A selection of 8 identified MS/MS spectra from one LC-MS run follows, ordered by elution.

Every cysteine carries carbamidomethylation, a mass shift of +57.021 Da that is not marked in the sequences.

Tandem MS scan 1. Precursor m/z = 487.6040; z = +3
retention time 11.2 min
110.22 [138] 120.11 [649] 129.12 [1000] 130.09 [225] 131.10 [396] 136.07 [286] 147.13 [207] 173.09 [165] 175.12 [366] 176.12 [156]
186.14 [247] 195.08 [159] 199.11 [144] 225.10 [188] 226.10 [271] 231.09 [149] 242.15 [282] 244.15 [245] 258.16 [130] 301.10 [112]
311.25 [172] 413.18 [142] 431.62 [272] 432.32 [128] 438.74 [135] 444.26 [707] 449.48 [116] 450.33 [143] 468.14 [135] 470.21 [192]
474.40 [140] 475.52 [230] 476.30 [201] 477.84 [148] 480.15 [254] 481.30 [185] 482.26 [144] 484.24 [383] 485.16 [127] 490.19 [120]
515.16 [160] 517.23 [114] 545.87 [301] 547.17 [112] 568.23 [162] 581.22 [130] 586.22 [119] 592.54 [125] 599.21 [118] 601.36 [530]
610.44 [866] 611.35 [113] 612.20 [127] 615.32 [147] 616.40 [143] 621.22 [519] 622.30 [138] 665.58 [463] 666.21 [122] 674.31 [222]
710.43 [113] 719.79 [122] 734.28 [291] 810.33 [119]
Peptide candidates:
1. LQELDKLHATHR (prob. 0.99)
Annotation:
110.22 [138] [?] 120.11 [649] [?] 129.12 [1000] [?] 130.09 [225] [?] 131.10 [396] [?] 136.07 [286] [?] 147.13 [207] [?] 173.09 [165] [?] 175.12 [366] [y1] 176.12 [156] [?]
186.14 [247] [?] 195.08 [159] [?] 199.11 [144] [?] 225.10 [188] [b2-NH3] 226.10 [271] [?] 231.09 [149] [?] 242.15 [282] [b2] 244.15 [245] [?] 258.16 [130] [?] 301.10 [112] [?]
311.25 [172] [y5++] 413.18 [142] [y3] 431.62 [272] [?] 432.32 [128] [?] 438.74 [135] [?] 444.26 [707] [?] 449.48 [116] [?] 450.33 [143] [?] 468.14 [135] [?] 470.21 [192] [?]
474.40 [140] [?] 475.52 [230] [?] 476.30 [201] [?] 477.84 [148] [?] 480.15 [254] [?] 481.30 [185] [?] 482.26 [144] [?] 484.24 [383] [y4 or b4] 485.16 [127] [?] 490.19 [120] [?]
515.16 [160] [?] 517.23 [114] [?] 545.87 [301] [y9++] 547.17 [112] [?] 568.23 [162] [?] 581.22 [130] [?] 586.22 [119] [?] 592.54 [125] [?] 599.21 [118] [b5] 601.36 [530] [?]
610.44 [866] [y10++] 611.35 [113] [?] 612.20 [127] [?] 615.32 [147] [?] 616.40 [143] [?] 621.22 [519] [y5] 622.30 [138] [y5 13C] 665.58 [463] [?] 666.21 [122] [?] 674.31 [222] [y11++]
710.43 [113] [?] 719.79 [122] [?] 734.28 [291] [?] 810.33 [119] [?]

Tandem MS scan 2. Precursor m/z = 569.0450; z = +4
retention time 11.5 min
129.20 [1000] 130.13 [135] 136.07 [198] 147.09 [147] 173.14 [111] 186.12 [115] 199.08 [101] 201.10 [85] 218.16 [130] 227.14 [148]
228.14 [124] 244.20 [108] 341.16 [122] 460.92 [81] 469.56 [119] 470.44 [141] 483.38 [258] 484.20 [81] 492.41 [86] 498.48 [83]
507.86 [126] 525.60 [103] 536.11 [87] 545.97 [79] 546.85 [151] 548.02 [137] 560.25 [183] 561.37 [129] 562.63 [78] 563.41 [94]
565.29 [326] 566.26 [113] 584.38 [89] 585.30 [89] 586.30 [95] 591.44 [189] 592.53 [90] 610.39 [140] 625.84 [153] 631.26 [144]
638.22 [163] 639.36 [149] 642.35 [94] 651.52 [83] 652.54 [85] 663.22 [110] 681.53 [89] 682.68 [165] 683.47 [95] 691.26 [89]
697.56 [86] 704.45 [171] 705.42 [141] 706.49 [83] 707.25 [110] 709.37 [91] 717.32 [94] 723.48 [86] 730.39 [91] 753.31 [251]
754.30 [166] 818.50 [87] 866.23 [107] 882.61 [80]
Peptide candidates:
1. VKHEHPVKPEPELDAGYEAK (prob. 0.99)
Annotation:
129.20 [1000] [y1-H2O] 130.13 [135] [?] 136.07 [198] [immonium Y] 147.09 [147] [y1] 173.14 [111] [?] 186.12 [115] [?] 199.08 [101] [?] 201.10 [85] [y2-NH3] 218.16 [130] [y2] 227.14 [148] [?]
228.14 [124] [?] 244.20 [108] [?] 341.16 [122] [?] 460.92 [81] [?] 469.56 [119] [?] 470.44 [141] [?] 483.38 [258] [?] 484.20 [81] [?] 492.41 [86] [?] 498.48 [83] [?]
507.86 [126] [?] 525.60 [103] [?] 536.11 [87] [?] 545.97 [79] [b14+++] 546.85 [151] [y10++] 548.02 [137] [?] 560.25 [183] [?] 561.37 [129] [?] 562.63 [78] [?] 563.41 [94] [?]
565.29 [326] [?] 566.26 [113] [?] 584.38 [89] [?] 585.30 [89] [?] 586.30 [95] [?] 591.44 [189] [b10++] 592.53 [90] [?] 610.39 [140] [?] 625.84 [153] [?] 631.26 [144] [?]
638.22 [163] [y6] 639.36 [149] [?] 642.35 [94] [?] 651.52 [83] [?] 652.54 [85] [?] 663.22 [110] [?] 681.53 [89] [?] 682.68 [165] [?] 683.47 [95] [?] 691.26 [89] [?]
697.56 [86] [?] 704.45 [171] [b12++] 705.42 [141] [?] 706.49 [83] [?] 707.25 [110] [?] 709.37 [91] [?] 717.32 [94] [?] 723.48 [86] [?] 730.39 [91] [?] 753.31 [251] [y7]
754.30 [166] [?] 818.50 [87] [b14++] 866.23 [107] [?] 882.61 [80] [b16++]

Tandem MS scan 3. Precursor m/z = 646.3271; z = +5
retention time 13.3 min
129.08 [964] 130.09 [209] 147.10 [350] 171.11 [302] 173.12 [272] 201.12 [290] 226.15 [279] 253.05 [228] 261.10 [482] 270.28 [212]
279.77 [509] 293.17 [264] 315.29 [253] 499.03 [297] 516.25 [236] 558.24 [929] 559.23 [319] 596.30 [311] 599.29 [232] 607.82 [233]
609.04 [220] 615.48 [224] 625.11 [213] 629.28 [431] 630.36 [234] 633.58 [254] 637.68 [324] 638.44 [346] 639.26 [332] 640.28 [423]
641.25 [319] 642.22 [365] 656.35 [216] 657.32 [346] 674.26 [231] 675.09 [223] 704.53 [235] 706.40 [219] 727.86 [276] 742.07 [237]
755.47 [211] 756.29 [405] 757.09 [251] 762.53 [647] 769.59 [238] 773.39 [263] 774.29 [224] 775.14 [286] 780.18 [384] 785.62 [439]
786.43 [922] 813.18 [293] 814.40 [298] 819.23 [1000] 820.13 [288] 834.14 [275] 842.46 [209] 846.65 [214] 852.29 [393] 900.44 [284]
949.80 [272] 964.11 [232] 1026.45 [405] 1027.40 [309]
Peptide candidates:
1. LSSNNSAVVASSAINHHHHHTPGSGVAPTVNK (prob. 0.99)
Annotation:
129.08 [964] [y1-H2O] 130.09 [209] [?] 147.10 [350] [y1] 171.11 [302] [?] 173.12 [272] [a2] 201.12 [290] [b2] 226.15 [279] [?] 253.05 [228] [?] 261.10 [482] [y2] 270.28 [212] [?]
279.77 [509] [y5++] 293.17 [264] [?] 315.29 [253] [y6++] 499.03 [297] [?] 516.25 [236] [b5] 558.24 [929] [y5] 559.23 [319] [y5 13C] 596.30 [311] [?] 599.29 [232] [?] 607.82 [233] [?]
609.04 [220] [?] 615.48 [224] [?] 625.11 [213] [?] 629.28 [431] [y6] 630.36 [234] [y6 13C] 633.58 [254] [?] 637.68 [324] [?] 638.44 [346] [?] 639.26 [332] [?] 640.28 [423] [?]
641.25 [319] [?] 642.22 [365] [?] 656.35 [216] [?] 657.32 [346] [?] 674.26 [231] [b7] 675.09 [223] [?] 704.53 [235] [y20+++] 706.40 [219] [?] 727.86 [276] [?] 742.07 [237] [?]
755.47 [211] [?] 756.29 [405] [?] 757.09 [251] [?] 762.53 [647] [y22+++] 769.59 [238] [?] 773.39 [263] [b8] 774.29 [224] [?] 775.14 [286] [?] 780.18 [384] [?] 785.62 [439] [?]
786.43 [922] [?] 813.18 [293] [?] 814.40 [298] [?] 819.23 [1000] [y24+++] 820.13 [288] [?] 834.14 [275] [?] 842.46 [209] [?] 846.65 [214] [?] 852.29 [393] [y25+++] 900.44 [284] [?]
949.80 [272] [?] 964.11 [232] [y18++] 1026.45 [405] [y11] 1027.40 [309] [y11 13C]

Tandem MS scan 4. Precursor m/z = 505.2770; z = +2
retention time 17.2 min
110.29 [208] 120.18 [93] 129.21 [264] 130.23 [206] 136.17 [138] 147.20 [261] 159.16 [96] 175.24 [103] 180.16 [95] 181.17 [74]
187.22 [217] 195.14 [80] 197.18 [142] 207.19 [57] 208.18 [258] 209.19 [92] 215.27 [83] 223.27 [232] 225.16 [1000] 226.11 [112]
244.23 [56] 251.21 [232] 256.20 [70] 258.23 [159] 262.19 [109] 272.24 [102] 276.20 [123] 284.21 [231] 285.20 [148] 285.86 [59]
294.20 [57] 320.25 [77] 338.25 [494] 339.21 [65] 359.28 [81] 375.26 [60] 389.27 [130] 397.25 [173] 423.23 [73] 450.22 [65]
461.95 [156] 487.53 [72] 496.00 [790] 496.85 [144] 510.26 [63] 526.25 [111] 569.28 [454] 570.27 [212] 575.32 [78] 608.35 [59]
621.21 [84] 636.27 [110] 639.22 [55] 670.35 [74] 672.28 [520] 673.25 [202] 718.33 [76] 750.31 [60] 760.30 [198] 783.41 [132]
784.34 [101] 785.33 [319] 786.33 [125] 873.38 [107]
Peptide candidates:
1. SHLPWIEK (prob. 0.99)
Annotation:
110.29 [208] [?] 120.18 [93] [?] 129.21 [264] [y1-H2O] 130.23 [206] [?] 136.17 [138] [?] 147.20 [261] [y1] 159.16 [96] [immonium W] 175.24 [103] [?] 180.16 [95] [?] 181.17 [74] [?]
187.22 [217] [?] 195.14 [80] [?] 197.18 [142] [a2] 207.19 [57] [b2-H2O] 208.18 [258] [?] 209.19 [92] [?] 215.27 [83] [?] 223.27 [232] [?] 225.16 [1000] [b2] 226.11 [112] [?]
244.23 [56] [?] 251.21 [232] [?] 256.20 [70] [?] 258.23 [159] [y2-H2O] 262.19 [109] [?] 272.24 [102] [?] 276.20 [123] [y2] 284.21 [231] [?] 285.20 [148] [?] 285.86 [59] [?]
294.20 [57] [?] 320.25 [77] [b3-H2O] 338.25 [494] [b3] 339.21 [65] [?] 359.28 [81] [?] 375.26 [60] [?] 389.27 [130] [y3] 397.25 [173] [?] 423.23 [73] [?] 450.22 [65] [?]
461.95 [156] [y7++] 487.53 [72] [?] 496.00 [790] [p-H2O++] 496.85 [144] [?] 510.26 [63] [?] 526.25 [111] [?] 569.28 [454] [?] 570.27 [212] [?] 575.32 [78] [y4] 608.35 [59] [?]
621.21 [84] [?] 636.27 [110] [?] 639.22 [55] [?] 670.35 [74] [?] 672.28 [520] [y5] 673.25 [202] [y5 13C] 718.33 [76] [?] 750.31 [60] [?] 760.30 [198] [?] 783.41 [132] [?]
784.34 [101] [?] 785.33 [319] [y6] 786.33 [125] [y6 13C] 873.38 [107] [?]

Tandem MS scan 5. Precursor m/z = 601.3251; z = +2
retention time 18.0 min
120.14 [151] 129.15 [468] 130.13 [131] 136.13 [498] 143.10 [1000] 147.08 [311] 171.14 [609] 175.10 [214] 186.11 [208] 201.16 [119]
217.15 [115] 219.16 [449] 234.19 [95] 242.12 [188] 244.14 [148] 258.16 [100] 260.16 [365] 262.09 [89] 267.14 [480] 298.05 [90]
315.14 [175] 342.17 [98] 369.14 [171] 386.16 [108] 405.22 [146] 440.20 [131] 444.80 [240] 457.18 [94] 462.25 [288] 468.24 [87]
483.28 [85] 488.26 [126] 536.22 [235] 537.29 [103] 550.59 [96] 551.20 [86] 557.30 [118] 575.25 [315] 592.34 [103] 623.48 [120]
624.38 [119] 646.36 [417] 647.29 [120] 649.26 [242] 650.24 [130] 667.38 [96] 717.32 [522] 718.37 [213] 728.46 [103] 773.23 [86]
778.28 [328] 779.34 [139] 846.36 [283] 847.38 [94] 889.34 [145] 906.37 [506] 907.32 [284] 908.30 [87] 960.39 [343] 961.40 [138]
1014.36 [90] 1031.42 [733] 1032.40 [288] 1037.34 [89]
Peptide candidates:
1. AVANEAALSDLK (prob. 0.99)
Annotation:
120.14 [151] [?] 129.15 [468] [?] 130.13 [131] [?] 136.13 [498] [?] 143.10 [1000] [a2] 147.08 [311] [y1] 171.14 [609] [b2] 175.10 [214] [?] 186.11 [208] [?] 201.16 [119] [?]
217.15 [115] [?] 219.16 [449] [?] 234.19 [95] [?] 242.12 [188] [b3] 244.14 [148] [?] 258.16 [100] [?] 260.16 [365] [y2] 262.09 [89] [?] 267.14 [480] [?] 298.05 [90] [?]
315.14 [175] [?] 342.17 [98] [?] 369.14 [171] [?] 386.16 [108] [?] 405.22 [146] [?] 440.20 [131] [?] 444.80 [240] [?] 457.18 [94] [a5] 462.25 [288] [y4] 468.24 [87] [b5-NH3]
483.28 [85] [?] 488.26 [126] [?] 536.22 [235] [?] 537.29 [103] [?] 550.59 [96] [?] 551.20 [86] [?] 557.30 [118] [y5-H2O] 575.25 [315] [y5] 592.34 [103] [p-H2O++] 623.48 [120] [?]
624.38 [119] [?] 646.36 [417] [y6] 647.29 [120] [y6 13C] 649.26 [242] [?] 650.24 [130] [?] 667.38 [96] [?] 717.32 [522] [y7] 718.37 [213] [y7 13C] 728.46 [103] [?] 773.23 [86] [?]
778.28 [328] [?] 779.34 [139] [?] 846.36 [283] [y8] 847.38 [94] [y8 13C] 889.34 [145] [?] 906.37 [506] [?] 907.32 [284] [?] 908.30 [87] [?] 960.39 [343] [y9] 961.40 [138] [y9 13C]
1014.36 [90] [?] 1031.42 [733] [y10] 1032.40 [288] [y10 13C] 1037.34 [89] [?]

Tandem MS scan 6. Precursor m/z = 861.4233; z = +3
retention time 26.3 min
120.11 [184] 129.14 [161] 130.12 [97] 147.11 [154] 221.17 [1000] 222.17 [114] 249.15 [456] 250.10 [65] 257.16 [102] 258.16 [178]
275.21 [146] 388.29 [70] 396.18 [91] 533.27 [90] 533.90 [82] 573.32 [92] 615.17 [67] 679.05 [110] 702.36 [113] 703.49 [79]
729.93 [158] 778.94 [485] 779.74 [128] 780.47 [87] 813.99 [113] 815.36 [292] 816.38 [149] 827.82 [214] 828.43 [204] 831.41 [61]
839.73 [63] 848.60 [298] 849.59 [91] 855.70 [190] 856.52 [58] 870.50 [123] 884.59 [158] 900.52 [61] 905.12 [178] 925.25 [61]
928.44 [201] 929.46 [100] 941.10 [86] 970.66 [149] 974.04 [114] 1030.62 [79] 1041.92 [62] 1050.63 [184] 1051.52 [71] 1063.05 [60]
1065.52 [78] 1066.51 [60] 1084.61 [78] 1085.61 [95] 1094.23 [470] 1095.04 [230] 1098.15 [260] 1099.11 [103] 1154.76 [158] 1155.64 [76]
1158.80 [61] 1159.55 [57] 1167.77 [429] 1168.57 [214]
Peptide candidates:
1. TFFSCMLHSDKYHILENALQK (prob. 0.99)
Annotation:
120.11 [184] [immonium F] 129.14 [161] [?] 130.12 [97] [?] 147.11 [154] [y1] 221.17 [1000] [a2] 222.17 [114] [?] 249.15 [456] [b2] 250.10 [65] [?] 257.16 [102] [y2-H2O] 258.16 [178] [y2-NH3]
275.21 [146] [y2] 388.29 [70] [y3] 396.18 [91] [b3] 533.27 [90] [y9++] 533.90 [82] [?] 573.32 [92] [y5] 615.17 [67] [?] 679.05 [110] [y11++] 702.36 [113] [y6] 703.49 [79] [?]
729.93 [158] [y18+++] 778.94 [485] [y19+++] 779.74 [128] [?] 780.47 [87] [?] 813.99 [113] [?] 815.36 [292] [y7] 816.38 [149] [y7 13C] 827.82 [214] [b13++ or y20+++] 828.43 [204] [?] 831.41 [61] [?]
839.73 [63] [?] 848.60 [298] [y14++] 849.59 [91] [?] 855.70 [190] [p-H2O+++] 856.52 [58] [?] 870.50 [123] [?] 884.59 [158] [b14++] 900.52 [61] [?] 905.12 [178] [y15++] 925.25 [61] [?]
928.44 [201] [y8] 929.46 [100] [y8 13C] 941.10 [86] [b15++] 970.66 [149] [y16++] 974.04 [114] [?] 1030.62 [79] [?] 1041.92 [62] [?] 1050.63 [184] [y17++] 1051.52 [71] [?] 1063.05 [60] [?]
1065.52 [78] [y9] 1066.51 [60] [y9 13C] 1084.61 [78] [?] 1085.61 [95] [?] 1094.23 [470] [y18++] 1095.04 [230] [?] 1098.15 [260] [b18++] 1099.11 [103] [?] 1154.76 [158] [b19++] 1155.64 [76] [?]
1158.80 [61] [?] 1159.55 [57] [?] 1167.77 [429] [y19++] 1168.57 [214] [?]

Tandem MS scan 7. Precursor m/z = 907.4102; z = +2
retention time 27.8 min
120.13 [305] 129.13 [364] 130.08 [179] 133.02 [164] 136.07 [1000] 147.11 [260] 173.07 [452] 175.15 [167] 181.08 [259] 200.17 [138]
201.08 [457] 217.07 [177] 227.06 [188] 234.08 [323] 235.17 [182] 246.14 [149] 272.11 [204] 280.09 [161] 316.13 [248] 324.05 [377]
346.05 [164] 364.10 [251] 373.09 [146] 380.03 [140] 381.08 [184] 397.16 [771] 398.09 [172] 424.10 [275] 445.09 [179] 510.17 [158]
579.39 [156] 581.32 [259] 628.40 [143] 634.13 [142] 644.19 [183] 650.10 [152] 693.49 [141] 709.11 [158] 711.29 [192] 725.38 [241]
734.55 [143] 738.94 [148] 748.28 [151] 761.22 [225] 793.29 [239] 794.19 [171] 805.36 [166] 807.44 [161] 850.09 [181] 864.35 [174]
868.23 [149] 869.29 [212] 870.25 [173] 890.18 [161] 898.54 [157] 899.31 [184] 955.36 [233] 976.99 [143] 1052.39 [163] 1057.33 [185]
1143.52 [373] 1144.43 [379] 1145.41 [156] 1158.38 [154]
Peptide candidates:
1. SLYCFSSDCLAIYSK (prob. 0.99)
Annotation:
120.13 [305] [immonium F] 129.13 [364] [y1-H2O] 130.08 [179] [?] 133.02 [164] [?] 136.07 [1000] [immonium Y] 147.11 [260] [y1] 173.07 [452] [a2] 175.15 [167] [?] 181.08 [259] [?] 200.17 [138] [?]
201.08 [457] [b2] 217.07 [177] [y2-NH3] 227.06 [188] [?] 234.08 [323] [y2] 235.17 [182] [?] 246.14 [149] [?] 272.11 [204] [?] 280.09 [161] [?] 316.13 [248] [?] 324.05 [377] [?]
346.05 [164] [b3-H2O] 364.10 [251] [b3] 373.09 [146] [?] 380.03 [140] [?] 381.08 [184] [?] 397.16 [771] [y3] 398.09 [172] [y3 13C] 424.10 [275] [?] 445.09 [179] [?] 510.17 [158] [y4]
579.39 [156] [?] 581.32 [259] [y5] 628.40 [143] [?] 634.13 [142] [?] 644.19 [183] [?] 650.10 [152] [?] 693.49 [141] [?] 709.11 [158] [?] 711.29 [192] [?] 725.38 [241] [?]
734.55 [143] [?] 738.94 [148] [?] 748.28 [151] [?] 761.22 [225] [?] 793.29 [239] [?] 794.19 [171] [?] 805.36 [166] [?] 807.44 [161] [y13++] 850.09 [181] [?] 864.35 [174] [?]
868.23 [149] [?] 869.29 [212] [?] 870.25 [173] [?] 890.18 [161] [?] 898.54 [157] [p-H2O++] 899.31 [184] [?] 955.36 [233] [?] 976.99 [143] [?] 1052.39 [163] [?] 1057.33 [185] [?]
1143.52 [373] [y10] 1144.43 [379] [?] 1145.41 [156] [?] 1158.38 [154] [?]

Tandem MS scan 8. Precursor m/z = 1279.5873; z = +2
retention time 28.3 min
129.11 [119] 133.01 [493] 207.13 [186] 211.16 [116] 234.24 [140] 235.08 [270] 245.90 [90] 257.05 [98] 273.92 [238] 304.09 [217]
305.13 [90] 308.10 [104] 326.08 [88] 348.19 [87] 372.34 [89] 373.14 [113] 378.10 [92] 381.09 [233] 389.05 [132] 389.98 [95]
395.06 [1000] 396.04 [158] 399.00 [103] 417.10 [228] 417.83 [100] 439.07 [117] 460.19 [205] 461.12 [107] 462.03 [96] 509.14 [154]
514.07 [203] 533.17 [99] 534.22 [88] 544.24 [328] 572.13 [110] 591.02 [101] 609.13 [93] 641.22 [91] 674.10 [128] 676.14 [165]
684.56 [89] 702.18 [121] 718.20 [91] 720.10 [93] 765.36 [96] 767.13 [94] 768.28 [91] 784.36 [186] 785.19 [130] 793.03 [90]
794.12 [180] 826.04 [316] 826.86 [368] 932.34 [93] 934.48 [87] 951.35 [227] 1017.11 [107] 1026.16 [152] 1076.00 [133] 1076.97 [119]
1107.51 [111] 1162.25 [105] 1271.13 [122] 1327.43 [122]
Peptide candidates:
1. SFCIGEVDPIISCEHNGVYFSK (prob. 0.90)
Annotation:
129.11 [119] [y1-H2O] 133.01 [493] [?] 207.13 [186] [a2] 211.16 [116] [?] 234.24 [140] [y2] 235.08 [270] [b2] 245.90 [90] [?] 257.05 [98] [?] 273.92 [238] [?] 304.09 [217] [?]
305.13 [90] [?] 308.10 [104] [?] 326.08 [88] [?] 348.19 [87] [?] 372.34 [89] [?] 373.14 [113] [?] 378.10 [92] [?] 381.09 [233] [y3] 389.05 [132] [?] 389.98 [95] [?]
395.06 [1000] [b3] 396.04 [158] [b3 13C] 399.00 [103] [?] 417.10 [228] [?] 417.83 [100] [?] 439.07 [117] [?] 460.19 [205] [?] 461.12 [107] [?] 462.03 [96] [?] 509.14 [154] [?]
514.07 [203] [?] 533.17 [99] [?] 534.22 [88] [?] 544.24 [328] [y4] 572.13 [110] [?] 591.02 [101] [?] 609.13 [93] [?] 641.22 [91] [?] 674.10 [128] [?] 676.14 [165] [b6-H2O]
684.56 [89] [?] 702.18 [121] [?] 718.20 [91] [?] 720.10 [93] [?] 765.36 [96] [a7] 767.13 [94] [?] 768.28 [91] [?] 784.36 [186] [?] 785.19 [130] [?] 793.03 [90] [?]
794.12 [180] [?] 826.04 [316] [y14++] 826.86 [368] [?] 932.34 [93] [?] 934.48 [87] [?] 951.35 [227] [y8] 1017.11 [107] [?] 1026.16 [152] [y18++] 1076.00 [133] [?] 1076.97 [119] [?]
1107.51 [111] [?] 1162.25 [105] [?] 1271.13 [122] [?] 1327.43 [122] [y11]

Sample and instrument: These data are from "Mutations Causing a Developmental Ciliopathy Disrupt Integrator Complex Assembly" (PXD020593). Organisms in this study: Drosophila melanogaster and Homo sapiens. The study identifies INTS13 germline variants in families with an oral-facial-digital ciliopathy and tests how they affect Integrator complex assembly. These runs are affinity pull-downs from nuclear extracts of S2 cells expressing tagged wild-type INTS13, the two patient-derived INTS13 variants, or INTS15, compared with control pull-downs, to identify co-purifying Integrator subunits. Digestion protease: trypsin. MS/MS acquired on Orbitrap Fusion. Fragment m/z values are accurate only to about 0.5.